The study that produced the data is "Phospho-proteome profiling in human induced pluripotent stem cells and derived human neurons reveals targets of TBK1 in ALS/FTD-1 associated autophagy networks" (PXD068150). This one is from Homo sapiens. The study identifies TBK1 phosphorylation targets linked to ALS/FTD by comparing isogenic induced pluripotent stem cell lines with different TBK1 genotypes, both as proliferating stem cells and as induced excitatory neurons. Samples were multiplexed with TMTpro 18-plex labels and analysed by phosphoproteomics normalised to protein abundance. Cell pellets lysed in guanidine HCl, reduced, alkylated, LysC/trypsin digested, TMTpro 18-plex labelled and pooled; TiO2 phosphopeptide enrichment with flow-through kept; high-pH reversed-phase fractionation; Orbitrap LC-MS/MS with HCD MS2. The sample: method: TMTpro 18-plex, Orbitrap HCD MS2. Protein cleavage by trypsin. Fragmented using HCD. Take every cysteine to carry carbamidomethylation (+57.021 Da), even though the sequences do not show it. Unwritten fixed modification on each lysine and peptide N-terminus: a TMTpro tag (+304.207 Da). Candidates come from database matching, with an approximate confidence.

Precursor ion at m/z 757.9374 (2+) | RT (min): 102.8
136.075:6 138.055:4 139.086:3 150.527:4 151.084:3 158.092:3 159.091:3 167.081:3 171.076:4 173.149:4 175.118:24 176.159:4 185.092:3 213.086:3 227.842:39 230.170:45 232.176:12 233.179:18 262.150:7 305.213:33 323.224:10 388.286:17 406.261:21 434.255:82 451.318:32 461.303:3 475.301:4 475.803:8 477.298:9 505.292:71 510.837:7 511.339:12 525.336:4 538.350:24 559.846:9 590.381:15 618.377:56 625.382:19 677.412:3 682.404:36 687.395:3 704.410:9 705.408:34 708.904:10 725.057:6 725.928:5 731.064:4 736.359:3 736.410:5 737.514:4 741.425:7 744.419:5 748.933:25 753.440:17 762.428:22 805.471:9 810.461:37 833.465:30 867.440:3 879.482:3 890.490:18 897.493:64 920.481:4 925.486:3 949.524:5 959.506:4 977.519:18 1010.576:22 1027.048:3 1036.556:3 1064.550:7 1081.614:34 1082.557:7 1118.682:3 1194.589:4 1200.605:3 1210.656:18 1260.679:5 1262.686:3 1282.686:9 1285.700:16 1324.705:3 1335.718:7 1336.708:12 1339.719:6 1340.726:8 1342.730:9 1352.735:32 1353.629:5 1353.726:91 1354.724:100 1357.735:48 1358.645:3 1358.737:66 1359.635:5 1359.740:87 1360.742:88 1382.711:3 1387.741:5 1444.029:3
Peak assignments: 434.255 b1, 505.292 b2, 897.493 y7, 618.377 b3, 810.461 y6, 682.404 y4, 705.408 b4, 1081.614 y9, 305.213 cleaved tag, 451.318 y1, 833.465 b6, 748.933 p-H2O²⁺, 538.350 y2, 1010.576 y8, 762.428 b5, 406.261 a1, 625.382 y3, 977.519 b8, 890.490 b7, 753.440 y5, 590.381 a3, 477.298 a2, 805.471 a6, 1064.550 b9, 949.524 a8, 744.419 b5-H2O, 736.410 y5-NH3, 959.506 b8-H2O, 687.395 b4-H2O, 677.412 a4, 879.482 y7-H2O, 1036.556 a9
Putative IDs:
1. EALSGAGSSK [near certain]
Modified residues: only the fixed ones | Calculated mass: 1513.8597 Da | Share of listed intensity explained: 44% | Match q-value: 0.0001 | Protein match: Chromodomain-helicase-DNA-binding protein 1 (CHD1, O14646) | Taxon: Homo sapiens | Observed mass: 1513.860 Da | Order not fixed by the main ion series: none